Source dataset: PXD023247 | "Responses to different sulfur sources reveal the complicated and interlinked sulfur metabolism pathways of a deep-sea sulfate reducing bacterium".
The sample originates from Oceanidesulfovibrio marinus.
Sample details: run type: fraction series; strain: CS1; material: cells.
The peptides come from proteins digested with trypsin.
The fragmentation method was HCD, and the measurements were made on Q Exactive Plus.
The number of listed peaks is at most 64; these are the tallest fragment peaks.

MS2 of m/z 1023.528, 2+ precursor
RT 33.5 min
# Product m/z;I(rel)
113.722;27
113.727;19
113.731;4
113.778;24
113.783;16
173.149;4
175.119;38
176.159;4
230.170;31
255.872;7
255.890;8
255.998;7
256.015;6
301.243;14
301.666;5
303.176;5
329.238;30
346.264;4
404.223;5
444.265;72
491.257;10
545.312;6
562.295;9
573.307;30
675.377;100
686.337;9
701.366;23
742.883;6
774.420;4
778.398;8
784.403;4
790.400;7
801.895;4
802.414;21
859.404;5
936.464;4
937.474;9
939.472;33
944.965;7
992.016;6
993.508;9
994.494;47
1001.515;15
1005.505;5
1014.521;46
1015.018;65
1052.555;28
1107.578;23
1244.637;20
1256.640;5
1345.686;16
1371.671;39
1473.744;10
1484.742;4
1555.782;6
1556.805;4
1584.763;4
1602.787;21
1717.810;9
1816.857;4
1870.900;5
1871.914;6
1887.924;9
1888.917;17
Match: [+229.1629]-VDEQTHLGFDLASTQR (secure, 99%)
PTMs: a TMT 6/10/11-plex tag on the N-terminus | Intensity explained: 79% | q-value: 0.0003 | Precursor neutral mass: 2045.041 Da
Peak assignments: 175.12 is y1+, 303.18 is y2+, 404.22 is y3+, 491.26 is y4+, 562.30 is y5+, 675.38 is y6+, 790.40 is y7+, 937.47 is y8+, 994.49 is y9+, 1107.58 is y10+, 1244.64 is y11+, 1345.69 is y12+, 1473.74 is y13+, 1602.79 is y14+, 801.90 is y14++, 1717.81 is y15+, 859.40 is y15++, 329.24 is b1+, 444.27 is b2+, 573.31 is b3+, 701.37 is b4+, 802.41 is b5+, 939.47 is b6+, 1052.56 is b7+, 1256.64 is b9+, 1371.67 is b10+, 686.34 is b10++, 1484.74 is b11+, 742.88 is b11++, 1555.78 is b12+, 778.40 is b12++, 1871.91 is b15+, 936.46 is b15++, 1584.76 is y14-H2O+, 784.40 is b5-H2O+, 301.24 is a1+, 545.31 is a3+, 774.42 is a5+, 1014.52 is precursor-H2O++, 1015.02 is precursor-NH3++, 230.17 is intact tag